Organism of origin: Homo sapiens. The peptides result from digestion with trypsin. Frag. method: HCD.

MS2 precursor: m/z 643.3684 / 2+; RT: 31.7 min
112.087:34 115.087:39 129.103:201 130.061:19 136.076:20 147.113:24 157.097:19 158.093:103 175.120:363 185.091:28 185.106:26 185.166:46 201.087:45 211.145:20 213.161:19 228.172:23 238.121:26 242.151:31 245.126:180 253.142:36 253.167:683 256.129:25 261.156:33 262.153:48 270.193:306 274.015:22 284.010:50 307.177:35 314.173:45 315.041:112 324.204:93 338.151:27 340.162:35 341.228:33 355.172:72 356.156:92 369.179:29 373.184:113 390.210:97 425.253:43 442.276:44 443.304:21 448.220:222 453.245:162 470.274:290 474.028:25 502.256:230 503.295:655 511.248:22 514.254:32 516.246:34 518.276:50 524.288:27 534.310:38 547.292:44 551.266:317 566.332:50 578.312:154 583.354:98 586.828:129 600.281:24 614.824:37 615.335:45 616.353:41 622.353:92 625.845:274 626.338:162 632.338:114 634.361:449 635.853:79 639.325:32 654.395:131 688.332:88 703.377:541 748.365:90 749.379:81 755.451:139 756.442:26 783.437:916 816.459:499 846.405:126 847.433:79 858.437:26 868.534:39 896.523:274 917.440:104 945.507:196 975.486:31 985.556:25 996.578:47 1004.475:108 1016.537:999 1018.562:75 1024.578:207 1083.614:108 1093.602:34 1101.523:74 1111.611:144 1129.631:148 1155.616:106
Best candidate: LRAEIAEIQSR
Certainty: 0.99
Precursor mass error: +5.6 ppm
Matched intensity: 66%
Measured neutral mass: 1284.722 Da
Order not shown by the fragments: none
Fragment annotation: 1016.537 = y9 | 783.437 = b7 | 253.167 = b2-NH3 | 503.295 = y4 | 703.377 = y6 | 816.459 = y7 | 634.361 = parent-H2O^2+ | 175.120 = y1 | 270.193 = b2 | 470.274 = b4 | 896.523 = b8 | 1024.578 = b9 | 945.507 = y8 | 245.126 = y2-NH3 | 453.245 = b4-NH3 | 578.312 = y10-NH3^2+ | 1111.611 = b10 | 654.395 = b6 | 586.828 = y10^2+ | 632.338 = y5 | 373.184 = y3-NH3 | 1083.614 = a10 | 1155.616 = y10-NH3 | 158.093 = y1-NH3 | 583.354 = b5 | 390.210 = y3 | 324.204 = b3-NH3 | 566.332 = b5-NH3 | 262.153 = y2 | 314.173 = int. AEI | 201.087 = int. AE | 442.276 = a4 | 112.087 = immonium R-NH3 | 1093.602 = b10-H2O | 341.228 = b3 | 242.151 = int. IQ